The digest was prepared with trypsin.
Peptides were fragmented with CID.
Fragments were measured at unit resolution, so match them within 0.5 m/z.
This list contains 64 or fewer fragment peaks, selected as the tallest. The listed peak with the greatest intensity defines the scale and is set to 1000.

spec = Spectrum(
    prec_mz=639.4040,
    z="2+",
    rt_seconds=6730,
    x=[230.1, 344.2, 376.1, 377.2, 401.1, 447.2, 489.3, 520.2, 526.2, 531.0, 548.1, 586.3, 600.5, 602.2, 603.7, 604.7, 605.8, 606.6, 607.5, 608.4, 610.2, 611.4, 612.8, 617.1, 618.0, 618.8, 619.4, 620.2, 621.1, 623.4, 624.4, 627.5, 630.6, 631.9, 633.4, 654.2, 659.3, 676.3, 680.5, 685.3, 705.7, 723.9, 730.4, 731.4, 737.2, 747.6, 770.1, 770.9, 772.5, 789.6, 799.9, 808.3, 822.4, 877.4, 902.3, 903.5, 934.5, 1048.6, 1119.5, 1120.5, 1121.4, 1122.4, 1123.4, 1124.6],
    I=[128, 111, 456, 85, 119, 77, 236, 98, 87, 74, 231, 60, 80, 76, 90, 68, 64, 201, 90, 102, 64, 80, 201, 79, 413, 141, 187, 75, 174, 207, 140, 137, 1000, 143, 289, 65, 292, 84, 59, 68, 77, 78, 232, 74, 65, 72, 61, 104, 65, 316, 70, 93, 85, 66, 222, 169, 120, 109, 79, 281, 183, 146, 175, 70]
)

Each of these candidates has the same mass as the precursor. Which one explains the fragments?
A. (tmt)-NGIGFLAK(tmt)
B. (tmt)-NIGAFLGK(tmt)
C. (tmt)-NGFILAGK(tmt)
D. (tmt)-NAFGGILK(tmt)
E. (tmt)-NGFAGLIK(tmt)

It is E, (tmt)-NGFAGLIK(tmt). Match counts for b and y ions: 7 for A, 4 for B, 9 for C, 10 for D and 14 for E.

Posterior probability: 99%
Assigned peaks: 376.1 is y1; 489.3 is y2; 659.3 is y4; 730.4 is y5; 877.4 is y6; 934.5 is y7; 344.2 is b1; 401.1 is b2; 548.1 is b3; 676.3 is b5; 520.2 is a3; 630.6 is precursor-H2O(2+); 377.2 is y1 isotope; 731.4 is y5 isotope